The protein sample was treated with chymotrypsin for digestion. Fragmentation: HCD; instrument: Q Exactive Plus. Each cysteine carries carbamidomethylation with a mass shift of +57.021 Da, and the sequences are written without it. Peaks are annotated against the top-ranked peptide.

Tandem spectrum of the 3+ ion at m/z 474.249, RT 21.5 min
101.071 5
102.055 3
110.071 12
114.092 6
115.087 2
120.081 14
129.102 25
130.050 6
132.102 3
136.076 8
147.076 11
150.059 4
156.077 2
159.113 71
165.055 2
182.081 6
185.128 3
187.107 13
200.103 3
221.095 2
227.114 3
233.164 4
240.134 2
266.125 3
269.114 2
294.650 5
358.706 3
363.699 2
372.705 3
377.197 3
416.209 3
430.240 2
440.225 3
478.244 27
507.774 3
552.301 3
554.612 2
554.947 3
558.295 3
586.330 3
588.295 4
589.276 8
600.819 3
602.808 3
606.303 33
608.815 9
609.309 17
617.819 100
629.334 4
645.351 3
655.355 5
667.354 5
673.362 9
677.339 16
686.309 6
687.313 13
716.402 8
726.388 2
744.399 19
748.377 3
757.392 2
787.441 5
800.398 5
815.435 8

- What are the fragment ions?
  150.06 = y1, 221.10 = y2, 377.20 = y3, 478.24 = y4, 606.30 = y5, 677.34 = y6, 748.38 = y7, 617.82 = y12(2+), 667.35 = y13(2+), 187.11 = b2, 430.24 = b4, 586.33 = b6, 673.36 = b7, 744.40 = b8, 372.71 = b8(2+), 815.44 = b9, 588.30 = y5-H2O, 589.28 = y5-NH3, 294.65 = y5-H2O(2+), 608.82 = y12-H2O(2+), 609.31 = y12-NH3(2+), 655.36 = b7-H2O, 726.39 = b8-H2O, 363.70 = b8-H2O(2+), 159.11 = a2, 716.40 = a8, 787.44 = a9, 200.10 = internal-AQ, 101.07 = immonium Q

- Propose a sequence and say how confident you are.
  SVSRVGSAAQTRAM
Reliability: firm
Alternative assignments: nothing close

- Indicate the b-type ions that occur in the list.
  b2, b4, b6, b7, b8 and b9.

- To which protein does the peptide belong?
  ATP synthase F(1) complex subunit alpha, mitochondrial (ATP5F1A, P25705), residues 413 to 426.